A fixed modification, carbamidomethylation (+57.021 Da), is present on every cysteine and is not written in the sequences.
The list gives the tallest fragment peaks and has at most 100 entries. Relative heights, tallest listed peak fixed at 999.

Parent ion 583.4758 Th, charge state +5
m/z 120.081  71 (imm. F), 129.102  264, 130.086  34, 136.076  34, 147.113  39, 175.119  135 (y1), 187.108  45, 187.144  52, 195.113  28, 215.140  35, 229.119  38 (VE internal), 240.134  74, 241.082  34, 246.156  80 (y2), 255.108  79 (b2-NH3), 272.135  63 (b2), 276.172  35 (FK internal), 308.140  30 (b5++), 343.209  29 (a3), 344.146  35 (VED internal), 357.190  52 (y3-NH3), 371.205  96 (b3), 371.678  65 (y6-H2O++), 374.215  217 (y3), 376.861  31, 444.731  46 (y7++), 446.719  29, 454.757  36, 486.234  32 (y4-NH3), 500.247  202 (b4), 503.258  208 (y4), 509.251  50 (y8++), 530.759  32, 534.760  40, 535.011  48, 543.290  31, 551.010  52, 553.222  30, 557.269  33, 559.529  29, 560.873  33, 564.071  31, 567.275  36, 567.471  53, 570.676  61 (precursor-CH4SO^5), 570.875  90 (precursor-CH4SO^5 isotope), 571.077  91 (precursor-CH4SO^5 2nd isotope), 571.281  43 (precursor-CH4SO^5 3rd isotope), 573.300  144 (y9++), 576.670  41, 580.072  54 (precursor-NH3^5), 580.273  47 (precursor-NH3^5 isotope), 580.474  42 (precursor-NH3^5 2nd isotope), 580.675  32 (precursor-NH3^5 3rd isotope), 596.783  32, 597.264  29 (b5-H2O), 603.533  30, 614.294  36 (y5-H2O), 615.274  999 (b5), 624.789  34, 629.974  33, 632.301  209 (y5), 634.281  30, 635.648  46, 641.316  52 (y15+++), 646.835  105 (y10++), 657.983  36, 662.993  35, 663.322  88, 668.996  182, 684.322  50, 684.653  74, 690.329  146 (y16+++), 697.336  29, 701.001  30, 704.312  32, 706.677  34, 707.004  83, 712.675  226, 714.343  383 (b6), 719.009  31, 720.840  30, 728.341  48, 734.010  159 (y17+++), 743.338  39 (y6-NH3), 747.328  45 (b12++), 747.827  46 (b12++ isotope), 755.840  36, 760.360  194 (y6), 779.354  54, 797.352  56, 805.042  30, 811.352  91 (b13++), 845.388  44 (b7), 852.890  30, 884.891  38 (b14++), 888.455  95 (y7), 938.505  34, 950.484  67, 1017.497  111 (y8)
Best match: DRVEDVMM[+15.9949]ERESQFKEKQEEQAR (0.95); DRVEDVM[+15.9949]MERESQFKEKQEEQAR (0.05)
Localization is not certain.
Molecular formula: C118H193N37O45S2 | Theoretical neutral mass: 2912.3393 Da | Share of listed intensity explained: 64% | Cleavages seen: 18 of 22 | Species: Homo sapiens

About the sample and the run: The specimen is from Homo sapiens. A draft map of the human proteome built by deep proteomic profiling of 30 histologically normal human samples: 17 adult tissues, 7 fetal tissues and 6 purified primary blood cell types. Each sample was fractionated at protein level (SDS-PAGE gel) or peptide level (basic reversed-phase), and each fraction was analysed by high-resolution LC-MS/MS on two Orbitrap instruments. Sample details: clinical group: histologically normal; time: fetal; material: ovary; extract: basic reversed-phase peptide fractionation; method: basic reversed-phase fractionation, LTQ Orbitrap Elite; fraction: 22. Proteolysis: trypsin. Fragmentation mode: HCD.